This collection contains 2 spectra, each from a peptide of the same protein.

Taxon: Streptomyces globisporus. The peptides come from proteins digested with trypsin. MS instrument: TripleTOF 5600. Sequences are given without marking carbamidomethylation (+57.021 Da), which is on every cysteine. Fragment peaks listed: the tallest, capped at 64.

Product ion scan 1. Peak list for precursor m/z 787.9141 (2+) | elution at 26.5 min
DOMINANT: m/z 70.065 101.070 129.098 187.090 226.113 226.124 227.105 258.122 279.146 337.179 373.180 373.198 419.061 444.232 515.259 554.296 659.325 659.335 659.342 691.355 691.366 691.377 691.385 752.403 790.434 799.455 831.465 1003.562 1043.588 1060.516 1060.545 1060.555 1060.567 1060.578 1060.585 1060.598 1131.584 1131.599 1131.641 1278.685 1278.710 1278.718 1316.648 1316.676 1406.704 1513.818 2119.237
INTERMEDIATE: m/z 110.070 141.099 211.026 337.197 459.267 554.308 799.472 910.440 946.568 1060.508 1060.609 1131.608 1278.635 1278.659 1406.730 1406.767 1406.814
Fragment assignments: 554.308: y5+ | 691.366: y6+ | 790.434: y7+ | 1003.562: y10+ | 1060.567: y11+ | 1131.599: y12+ | 1278.659: y13+ | 1406.730: y14+ | 752.403: y15++ | 444.232: b4+ | 515.259: b5+ | 279.146: b3-H2O+ | 1060.545: b12-H2O+ | 70.065: immonium P | 101.070: immonium Q | 110.070: immonium H
Leading candidate: APQFAGGGVVHGPQPR, probability 99%

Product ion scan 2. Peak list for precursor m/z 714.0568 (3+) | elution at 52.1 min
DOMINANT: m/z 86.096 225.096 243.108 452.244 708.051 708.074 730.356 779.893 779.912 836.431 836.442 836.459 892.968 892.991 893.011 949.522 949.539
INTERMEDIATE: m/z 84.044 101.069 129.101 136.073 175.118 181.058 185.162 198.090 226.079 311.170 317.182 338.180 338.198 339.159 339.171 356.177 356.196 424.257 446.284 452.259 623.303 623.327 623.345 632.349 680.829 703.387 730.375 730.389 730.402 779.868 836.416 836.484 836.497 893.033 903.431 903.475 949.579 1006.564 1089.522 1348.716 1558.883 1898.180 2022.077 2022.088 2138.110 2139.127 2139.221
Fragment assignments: 175.118: y1+ | 632.349: y5+ | 703.387: y6+ | 903.475: y8+ | 452.244: y8++ | 1089.522: y10+ | 623.327: y11++ | 680.829: y12++ | 730.375: y13++ | 779.893: y14++ | 836.442: y15++ | 892.991: y16++ | 949.522: y17++ | 1006.564: y18++ | 243.108: b2+ | 356.196: b3+ | 225.096: b2-H2O+ | 226.079: b2-NH3+ | 338.180: b3-H2O+ | 339.171: b3-NH3+ | 1348.716: b12-H2O+ | 101.069: a1+ | 708.051: precursor-H2O+++ | 84.044: immonium E-H2O | 86.096: immonium L/I
Leading candidate: QNLLLVVDRADEAAWLSAR, probability 99%

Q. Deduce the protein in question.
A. Large ribosomal subunit protein uL4 (rplD, A0ABM9GSW8).

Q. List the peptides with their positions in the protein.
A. APQFAGGGVVHGPQPR (80-95), QNLLLVVDRADEAAWLSAR (150-168).

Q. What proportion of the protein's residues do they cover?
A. They account for 35 of the protein's 216 residues (16%).